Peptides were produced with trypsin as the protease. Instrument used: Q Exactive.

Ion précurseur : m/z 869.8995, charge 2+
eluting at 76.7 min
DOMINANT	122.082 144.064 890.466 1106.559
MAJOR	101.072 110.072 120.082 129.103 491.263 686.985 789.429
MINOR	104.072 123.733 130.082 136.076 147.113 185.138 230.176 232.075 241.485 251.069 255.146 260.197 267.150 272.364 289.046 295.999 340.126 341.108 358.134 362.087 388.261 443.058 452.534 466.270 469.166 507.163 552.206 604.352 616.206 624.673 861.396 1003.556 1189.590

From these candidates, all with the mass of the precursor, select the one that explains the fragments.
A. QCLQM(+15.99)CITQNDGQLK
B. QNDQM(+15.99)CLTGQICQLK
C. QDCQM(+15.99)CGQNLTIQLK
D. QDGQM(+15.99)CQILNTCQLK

QNDQM(+15.99)CLTGQICQLK, listed as B. Matches among the b and y ions: 4 for A, 10 for B, 3 for C and 4 for D.

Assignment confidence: confident
Peak annotations:
m/z 101.07: a1
m/z 129.10: y1-H2O
m/z 147.11: y1
m/z 232.08: int(CQ)
m/z 260.20: y2
m/z 340.13: b3-H2O
m/z 341.11: b3-NH3
m/z 358.13: b3
m/z 388.26: y3
m/z 469.17: b4-NH3
m/z 491.26: y4
m/z 604.35: y5
m/z 616.21: b5-NH3
m/z 789.43: y7
m/z 861.40: p-NH3++
m/z 890.47: y8
m/z 1003.56: y9
m/z 1106.56: y10